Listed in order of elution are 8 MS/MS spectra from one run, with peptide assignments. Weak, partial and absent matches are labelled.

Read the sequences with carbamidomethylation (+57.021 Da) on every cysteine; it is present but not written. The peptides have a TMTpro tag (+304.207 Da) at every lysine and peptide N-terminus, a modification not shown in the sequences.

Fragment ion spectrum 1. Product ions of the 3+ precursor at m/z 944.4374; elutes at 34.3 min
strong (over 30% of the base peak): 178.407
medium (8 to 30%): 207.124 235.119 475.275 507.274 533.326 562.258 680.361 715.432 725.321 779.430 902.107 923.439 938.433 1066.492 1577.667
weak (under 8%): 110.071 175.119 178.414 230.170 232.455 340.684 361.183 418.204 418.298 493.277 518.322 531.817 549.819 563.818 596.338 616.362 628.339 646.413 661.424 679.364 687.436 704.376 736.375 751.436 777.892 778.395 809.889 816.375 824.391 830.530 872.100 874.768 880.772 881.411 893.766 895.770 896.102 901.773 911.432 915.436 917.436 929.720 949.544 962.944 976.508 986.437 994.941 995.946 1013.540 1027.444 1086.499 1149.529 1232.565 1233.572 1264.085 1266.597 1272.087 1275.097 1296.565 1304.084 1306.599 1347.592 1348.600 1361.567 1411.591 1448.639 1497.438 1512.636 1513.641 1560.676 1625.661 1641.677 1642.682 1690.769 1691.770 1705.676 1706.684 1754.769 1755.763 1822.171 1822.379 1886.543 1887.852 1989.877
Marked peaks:
* 175.119 = y1 +R
* 361.183 = y3 +GE
* 418.204 = y4 +G
* 562.258 = y6 +GS
* 725.321 = y7 +Y
* 824.391 = y8 +V
* 881.411 = y9 +G
* 938.433 = y10 +G
* 1066.492 = y11 +Q
* 1705.676 = y16
* 418.298 = b1 +L
* 533.326 = b2 +D
* 680.361 = b3 +M[Oxidation]
* 779.430 = b4 +V
* 1013.540 = b6 +PH
* 507.274 = b6++
* 563.818 = b7++ +L
* 628.339 = b8++ +E
* 736.375 = b10++ +TD
* 616.362 = b3-CH4SO
* 715.432 = b4-CH4SO
* 949.544 = b6-CH4SO
* 995.946 = b15-NH3++
* 751.436 = a4
* 110.071 = imm H
* 1706.684 = y16 isotope
Peptide candidates:
1) LDM[Oxidation]VPHLETDM[Dioxidation]MQGGVYGSGGER | tentative
2) LDM[Oxidation]VPHLETDMM[Dioxidation]QGGVYGSGGER | tentative

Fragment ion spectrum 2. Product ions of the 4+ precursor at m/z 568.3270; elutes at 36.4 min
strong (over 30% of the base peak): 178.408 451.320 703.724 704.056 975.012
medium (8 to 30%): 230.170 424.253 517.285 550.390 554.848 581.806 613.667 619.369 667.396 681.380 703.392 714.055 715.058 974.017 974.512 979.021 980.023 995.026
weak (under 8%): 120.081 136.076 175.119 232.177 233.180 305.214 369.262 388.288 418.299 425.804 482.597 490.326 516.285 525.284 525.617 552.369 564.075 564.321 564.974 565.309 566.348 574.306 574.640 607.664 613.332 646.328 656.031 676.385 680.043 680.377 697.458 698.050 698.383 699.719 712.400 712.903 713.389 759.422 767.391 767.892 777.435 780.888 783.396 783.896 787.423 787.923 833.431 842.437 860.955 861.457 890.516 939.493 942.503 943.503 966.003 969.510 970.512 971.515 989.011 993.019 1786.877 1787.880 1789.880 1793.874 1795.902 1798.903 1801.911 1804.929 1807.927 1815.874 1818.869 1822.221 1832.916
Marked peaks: none made
Peptide candidates: unidentified

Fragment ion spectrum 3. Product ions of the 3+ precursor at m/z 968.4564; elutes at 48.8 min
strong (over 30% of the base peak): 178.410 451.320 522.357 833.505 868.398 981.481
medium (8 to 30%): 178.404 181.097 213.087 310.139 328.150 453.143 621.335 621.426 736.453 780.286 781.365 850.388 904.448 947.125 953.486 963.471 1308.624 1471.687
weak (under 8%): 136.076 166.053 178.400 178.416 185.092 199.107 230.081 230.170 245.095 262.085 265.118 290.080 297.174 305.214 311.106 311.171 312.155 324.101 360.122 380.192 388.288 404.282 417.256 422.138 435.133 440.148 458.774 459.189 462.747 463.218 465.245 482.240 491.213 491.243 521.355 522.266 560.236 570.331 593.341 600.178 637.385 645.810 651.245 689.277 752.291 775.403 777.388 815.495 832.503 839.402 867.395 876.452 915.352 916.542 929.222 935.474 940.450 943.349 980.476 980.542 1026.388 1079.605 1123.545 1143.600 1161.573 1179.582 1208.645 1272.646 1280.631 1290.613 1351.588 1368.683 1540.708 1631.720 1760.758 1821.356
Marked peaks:
* 451.320 = y1 +K
* 522.357 = y2 +A
* 621.426 = y3 +V
* 736.453 = y4 +D
* 833.505 = y5 +P
* 417.256 = y5++
* 980.542 = y6 +M[Oxidation]
* 1143.600 = y7 +Y
* 1272.646 = y8 +E
* 465.245 = b1 +C
* 522.266 = b2 +G
* 621.335 = b3 +V
* 781.365 = b4 +C
* 868.398 = b5 +S
* 981.481 = b6 +L
* 1179.582 = b8 +PT
* 1308.624 = b9 +E
* 1471.687 = b10 +Y
* 1631.720 = b11 +C
* 1760.758 = b12 +E
* 815.495 = y5-H2O
* 916.542 = y6-CH4SO
* 1079.605 = y7-CH4SO
* 1208.645 = y8-CH4SO
* 1368.683 = y9-CH4SO
* 850.388 = b5-H2O
* 963.471 = b6-H2O
* 1161.573 = b8-H2O
* 1290.613 = b9-H2O
* 593.341 = a3
* 953.486 = a6
* 1280.631 = a9
* 947.125 = parent-CH4SO+++
* 181.097 = internal-PT-H2O
* 185.092 = internal-PD-CO
* 199.107 = internal-PT
* 213.087 = internal-PD
* 245.095 = internal-M[Oxidation]P
* 262.085 = internal-CE-CO
* 290.080 = internal-CE
* 310.139 = internal-PTE-H2O
* 311.106 = internal-YM[Oxidation]
* 312.155 = internal-PDV
* 324.101 = internal-YC
* 328.150 = internal-PTE
* 360.122 = internal-M[Oxidation]PD
* 422.138 = internal-EYM[Oxidation]-H2O
* 435.133 = internal-EYC-H2O
* 440.148 = internal-EYM[Oxidation]
* 453.143 = internal-EYC
* 459.189 = internal-M[Oxidation]PDV
* 491.213 = internal-PTEY
* 600.178 = internal-CEYM[Oxidation]
* 651.245 = internal-PTEYC
* 780.286 = internal-PTEYCE
* 136.076 = imm Y
* 305.214 = intact tag
Peptide candidates:
1) CGVCSLPTEYCEYM[Oxidation]PDVAK | confident

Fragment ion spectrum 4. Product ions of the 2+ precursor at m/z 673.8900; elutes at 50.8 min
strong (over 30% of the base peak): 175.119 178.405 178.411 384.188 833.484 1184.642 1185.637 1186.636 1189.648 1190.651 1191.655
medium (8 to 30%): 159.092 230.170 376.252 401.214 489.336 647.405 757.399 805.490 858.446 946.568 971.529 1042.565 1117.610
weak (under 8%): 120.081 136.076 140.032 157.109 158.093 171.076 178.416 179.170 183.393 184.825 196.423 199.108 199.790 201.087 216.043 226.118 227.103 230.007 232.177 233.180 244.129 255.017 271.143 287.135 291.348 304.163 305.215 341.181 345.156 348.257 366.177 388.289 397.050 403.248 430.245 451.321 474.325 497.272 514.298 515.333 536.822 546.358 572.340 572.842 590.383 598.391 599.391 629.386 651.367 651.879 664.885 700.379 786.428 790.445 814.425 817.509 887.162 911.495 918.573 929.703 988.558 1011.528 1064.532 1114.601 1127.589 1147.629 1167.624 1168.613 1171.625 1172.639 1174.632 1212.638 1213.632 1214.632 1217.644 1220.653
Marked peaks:
* 175.119 = y1 +R
* 304.163 = y2 +E
* 401.214 = y3 +P
* 514.298 = y4 +I
* 700.379 = y5 +W
* 757.399 = y6 +G
* 858.446 = y7 +T
* 971.529 = y8 +L
* 376.252 = b1 +A
* 489.336 = b2 +L
* 590.383 = b3 +T
* 647.405 = b4 +G
* 833.484 = b5 +W
* 946.568 = b6 +I
* 157.109 = y1-H2O
* 158.093 = y1-NH3
* 287.135 = y2-NH3
* 384.188 = y3-NH3
* 497.272 = y4-NH3
* 348.257 = a1
* 805.490 = a5
* 918.573 = a6
* 664.885 = parent-H2O++
* 345.156 = internal-TGW
* 159.092 = imm W
* 305.215 = intact tag
Peptide candidates:
1) ALTGWIPER | confident

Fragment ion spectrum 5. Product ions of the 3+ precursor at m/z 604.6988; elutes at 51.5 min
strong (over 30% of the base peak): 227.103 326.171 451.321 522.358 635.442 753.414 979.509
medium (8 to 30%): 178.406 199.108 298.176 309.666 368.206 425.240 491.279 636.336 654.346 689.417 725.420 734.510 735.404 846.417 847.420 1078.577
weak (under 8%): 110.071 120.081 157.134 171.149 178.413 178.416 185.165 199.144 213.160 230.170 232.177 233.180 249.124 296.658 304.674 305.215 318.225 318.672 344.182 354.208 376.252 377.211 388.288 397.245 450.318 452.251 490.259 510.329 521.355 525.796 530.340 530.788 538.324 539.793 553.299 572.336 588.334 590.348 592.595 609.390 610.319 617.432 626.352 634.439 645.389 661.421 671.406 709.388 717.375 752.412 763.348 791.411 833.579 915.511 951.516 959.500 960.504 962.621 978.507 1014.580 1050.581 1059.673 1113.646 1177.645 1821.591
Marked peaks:
* 451.321 = y1 +K
* 522.358 = y2 +A
* 635.442 = y3 +L
* 318.225 = y3++
* 734.510 = y4 +V
* 833.579 = y5 +V
* 962.621 = y6 +E
* 1059.673 = y7 +P
* 530.340 = y7++
* 452.251 = b1 +M[Oxidation]
* 553.299 = b2 +T
* 654.346 = b3 +T
* 753.414 = b4 +V
* 979.509 = b6 +PE
* 1078.577 = b7 +V
* 1177.645 = b8 +V
* 617.432 = y3-H2O
* 590.348 = b3-CH4SO
* 636.336 = b3-H2O
* 689.417 = b4-CH4SO
* 735.404 = b4-H2O
* 915.511 = b6-CH4SO
* 1014.580 = b7-CH4SO
* 1113.646 = b8-CH4SO
* 626.352 = a3
* 725.420 = a4
* 951.516 = a6
* 1050.581 = a7
* 171.149 = internal-VV-CO
* 185.165 = internal-VL-CO
* 199.108 = internal-PE-CO
* 199.144 = internal-VV
* 213.160 = internal-VL
* 227.103 = internal-PE
* 298.176 = internal-TVP
* 326.171 = internal-VPE
* 425.240 = internal-VPEV
* 538.324 = internal-PEVVL
* 305.215 = intact tag
Peptide candidates:
1) M[Oxidation]TTVPEVVLAK | confident

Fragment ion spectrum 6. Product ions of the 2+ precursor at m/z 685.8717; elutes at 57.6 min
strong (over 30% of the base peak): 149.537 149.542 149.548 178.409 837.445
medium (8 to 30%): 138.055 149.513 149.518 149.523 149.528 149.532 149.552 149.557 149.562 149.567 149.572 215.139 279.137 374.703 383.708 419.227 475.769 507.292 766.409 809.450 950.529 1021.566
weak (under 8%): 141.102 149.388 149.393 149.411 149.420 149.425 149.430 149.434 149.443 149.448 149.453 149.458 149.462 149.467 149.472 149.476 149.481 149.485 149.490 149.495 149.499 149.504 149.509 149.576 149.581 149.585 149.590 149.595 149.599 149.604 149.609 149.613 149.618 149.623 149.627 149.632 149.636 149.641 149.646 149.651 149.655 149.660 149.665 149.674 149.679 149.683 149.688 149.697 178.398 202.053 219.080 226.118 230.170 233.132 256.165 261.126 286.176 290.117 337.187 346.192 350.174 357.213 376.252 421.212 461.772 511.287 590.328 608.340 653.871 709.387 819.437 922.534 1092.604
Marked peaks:
* 279.137 = y2 +M[Oxidation]L
* 350.174 = y3 +A
* 421.212 = y4 +A
* 376.252 = b1 +A
* 507.292 = b2 +M
* 608.340 = b3 +T
* 709.387 = b4 +T
* 766.409 = b5 +G
* 837.445 = b6 +A
* 950.529 = b7 +I
* 1021.566 = b8 +A
* 1092.604 = b9 +A
* 215.139 = y2-CH4SO
* 261.126 = y2-H2O
* 286.176 = y3-CH4SO
* 357.213 = y4-CH4SO
* 590.328 = b3-H2O
* 819.437 = b6-H2O
* 809.450 = a6
* 922.534 = a7
* 653.871 = parent-CH4SO++
* 256.165 = internal-AIA
* 290.117 = internal-AAM[Oxidation]
Peptide candidates:
1) AMTTGAIAAM[Oxidation]L | confident

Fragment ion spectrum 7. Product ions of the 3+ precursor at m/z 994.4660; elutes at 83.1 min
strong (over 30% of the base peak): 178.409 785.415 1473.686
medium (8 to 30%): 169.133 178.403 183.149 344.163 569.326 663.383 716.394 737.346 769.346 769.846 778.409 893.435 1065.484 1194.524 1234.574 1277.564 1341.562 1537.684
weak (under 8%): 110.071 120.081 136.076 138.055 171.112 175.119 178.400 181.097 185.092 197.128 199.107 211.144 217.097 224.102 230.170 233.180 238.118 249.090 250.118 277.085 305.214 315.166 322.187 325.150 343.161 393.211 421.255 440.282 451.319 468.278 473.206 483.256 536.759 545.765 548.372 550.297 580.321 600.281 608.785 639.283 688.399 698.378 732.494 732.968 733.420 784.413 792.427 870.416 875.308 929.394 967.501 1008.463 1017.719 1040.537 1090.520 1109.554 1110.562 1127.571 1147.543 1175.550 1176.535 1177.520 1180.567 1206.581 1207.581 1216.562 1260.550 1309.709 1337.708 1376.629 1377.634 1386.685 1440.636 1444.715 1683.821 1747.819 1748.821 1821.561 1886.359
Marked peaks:
* 175.119 = y1 +R
* 322.187 = y2 +F
* 421.255 = y3 +V
* 550.297 = y4 +E
* 663.383 = y5 +I
* 778.409 = y6 +D
* 893.435 = y7 +D
* 1008.463 = y8 +D
* 1065.484 = y9 +G
* 1194.524 = y10 +E
* 1341.562 = y11 +M[Oxidation]
* 1440.636 = y12 +V
* 1537.684 = y13 +P
* 769.346 = y13++
* 1747.819 = y15 +PI
* 468.278 = b1 +Y
* 569.326 = b2 +T
* 716.394 = b3 +F
* 1090.520 = b6 +CP[Oxidation]T
* 1147.543 = b7 +G
* 1234.574 = b8 +S
* 1444.715 = b10 +PI
* 1277.564 = y11-CH4SO
* 1376.629 = y12-CH4SO
* 1473.686 = y13-CH4SO
* 737.346 = y13-CH4SO++
* 1683.821 = y15-CH4SO
* 698.378 = b3-H2O
* 1216.562 = b8-H2O
* 440.282 = a1
* 688.399 = a3
* 1206.581 = a8
* 343.161 = internal-TGSP
* 344.163 = internal-PVM[Oxidation]
* 473.206 = internal-PVM[Oxidation]E
* 120.081 = imm F
* 136.076 = imm Y
* 305.214 = intact tag
* 769.846 = y13++ isotope
* 1207.581 = a8 isotope
* 1377.634 = y12-CH4SO isotope
* 1748.821 = y15 isotope
Peptide candidates:
1) YTFCP[Oxidation]TGSPIPVM[Oxidation]EGDDDIEVFR | leaning

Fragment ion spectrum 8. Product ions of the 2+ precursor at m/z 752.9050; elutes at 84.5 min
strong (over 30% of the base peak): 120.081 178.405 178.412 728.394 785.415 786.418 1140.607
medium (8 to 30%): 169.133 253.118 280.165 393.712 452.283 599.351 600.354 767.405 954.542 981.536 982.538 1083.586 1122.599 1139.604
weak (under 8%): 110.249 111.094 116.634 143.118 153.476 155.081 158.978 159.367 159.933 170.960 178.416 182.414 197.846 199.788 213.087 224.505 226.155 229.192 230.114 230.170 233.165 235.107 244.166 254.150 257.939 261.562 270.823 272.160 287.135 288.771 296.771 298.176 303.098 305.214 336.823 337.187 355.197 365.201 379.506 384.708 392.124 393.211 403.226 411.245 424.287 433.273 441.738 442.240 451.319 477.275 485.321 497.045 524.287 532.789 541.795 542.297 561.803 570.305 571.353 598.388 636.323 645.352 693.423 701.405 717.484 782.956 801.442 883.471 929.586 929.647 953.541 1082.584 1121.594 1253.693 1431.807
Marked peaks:
* 253.118 = y2 +FS
* 452.283 = b1 +F
* 599.351 = b2 +F
* 728.394 = b3 +E
* 785.415 = b4 +G
* 981.536 = b6 +PV
* 1082.584 = b7 +T
* 1139.604 = b8 +G
* 235.107 = y2-H2O
* 767.405 = b4-H2O
* 1121.594 = b8-H2O
* 424.287 = a1
* 571.353 = a2
* 953.541 = a6
* 254.150 = internal-GPV
* 272.160 = internal-TGI
* 280.165 = internal-PVT-H2O
* 298.176 = internal-PVT
* 355.197 = internal-GPVT
* 120.081 = imm F
* 305.214 = intact tag
Peptide candidates:
1) FFEGPVTGIFS | confident

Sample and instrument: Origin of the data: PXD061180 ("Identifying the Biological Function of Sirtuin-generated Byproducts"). The sample was sourced from Homo sapiens. Conditions of this sample: strain: HCT116; material: cell lysate; extract: soluble fraction after 48-58 °C heat gradient; multiplexed treatments: water control, O-acetyl-ADP-ribose, ADP-ribose, nicotinamide, NAD, AMP (1 mM each). Enzyme: trypsin. Acquired on Orbitrap Fusion Lumos with HCD.